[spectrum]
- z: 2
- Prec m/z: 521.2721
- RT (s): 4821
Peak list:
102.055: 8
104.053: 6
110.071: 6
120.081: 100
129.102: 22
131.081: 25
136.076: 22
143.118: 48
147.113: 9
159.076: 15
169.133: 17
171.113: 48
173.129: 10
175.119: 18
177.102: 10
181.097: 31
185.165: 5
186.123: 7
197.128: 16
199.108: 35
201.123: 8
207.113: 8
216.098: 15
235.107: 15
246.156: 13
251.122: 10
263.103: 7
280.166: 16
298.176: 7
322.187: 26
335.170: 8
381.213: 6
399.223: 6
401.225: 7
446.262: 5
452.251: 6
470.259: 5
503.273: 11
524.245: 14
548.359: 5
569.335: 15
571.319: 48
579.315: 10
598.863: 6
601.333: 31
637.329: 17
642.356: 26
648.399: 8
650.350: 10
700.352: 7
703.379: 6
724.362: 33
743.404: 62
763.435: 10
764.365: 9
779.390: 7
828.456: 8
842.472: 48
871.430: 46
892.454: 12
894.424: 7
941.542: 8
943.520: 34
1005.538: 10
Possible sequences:
1. AVFSLSDFR (confident, 99%)
Modified residues: none
Elemental formula: C48H72N12O14
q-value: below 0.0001
Precursor neutral mass: 1040.530 Da
Peaks accounted for: immonium F 120.081 | a2 143.118 | b2 171.113 | y1 175.119 | y2 322.187 | y4 524.245 | y5 637.329 | y6 724.362 | y7 871.430
Likely interfering peptide: SAGFPVIKDLM(+15.99)VDR (3+, m/z 521.94): b2 159.076 | b3 216.098 | y6 764.365 | y7 892.454 | y8 1005.538

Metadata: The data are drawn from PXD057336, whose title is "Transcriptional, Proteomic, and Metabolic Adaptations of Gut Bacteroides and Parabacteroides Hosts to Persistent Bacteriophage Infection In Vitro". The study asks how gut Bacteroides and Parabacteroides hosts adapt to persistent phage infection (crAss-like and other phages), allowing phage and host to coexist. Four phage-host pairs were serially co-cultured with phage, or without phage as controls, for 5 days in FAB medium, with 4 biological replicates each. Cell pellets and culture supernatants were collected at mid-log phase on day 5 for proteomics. The digesting enzyme was trypsin. Precursors were fragmented using HCD; instrument: Orbitrap Exploris 480.